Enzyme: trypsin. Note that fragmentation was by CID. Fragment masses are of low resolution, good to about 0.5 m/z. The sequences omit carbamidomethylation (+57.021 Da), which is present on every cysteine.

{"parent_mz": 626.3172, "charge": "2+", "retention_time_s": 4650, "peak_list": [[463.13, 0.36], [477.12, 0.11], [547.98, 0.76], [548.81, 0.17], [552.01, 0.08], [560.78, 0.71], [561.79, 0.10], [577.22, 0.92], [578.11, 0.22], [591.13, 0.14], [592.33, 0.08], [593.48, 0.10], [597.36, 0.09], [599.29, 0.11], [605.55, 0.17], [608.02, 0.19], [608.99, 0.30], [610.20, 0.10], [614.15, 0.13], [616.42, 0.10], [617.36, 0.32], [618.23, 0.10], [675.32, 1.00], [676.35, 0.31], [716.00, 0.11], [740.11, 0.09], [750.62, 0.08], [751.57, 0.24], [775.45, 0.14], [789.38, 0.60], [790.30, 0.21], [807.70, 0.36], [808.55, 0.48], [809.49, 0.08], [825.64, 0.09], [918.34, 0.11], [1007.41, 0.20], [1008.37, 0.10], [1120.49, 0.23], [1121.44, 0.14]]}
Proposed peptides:
1) GYIENPTTMLL, secure
Modifications: none | Calculated monoisotopic mass: 1250.6217 Da | Share of listed intensity explained: 50% | Backbone bonds with an ion: 6 of 10 | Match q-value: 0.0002
Labelled peaks: 463.13 = b4, 477.12 = y4, 577.22 = b5, 578.11 = b5 M+1, 617.36 = parent-H2O++, 675.32 = y6, 676.35 = y6 M+1, 775.45 = b7, 789.38 = y7, 790.30 = y7 M+1, 918.34 = y8, 1007.41 = b9, 1008.37 = b9 M+1, 1120.49 = b10, 1121.44 = b10 M+1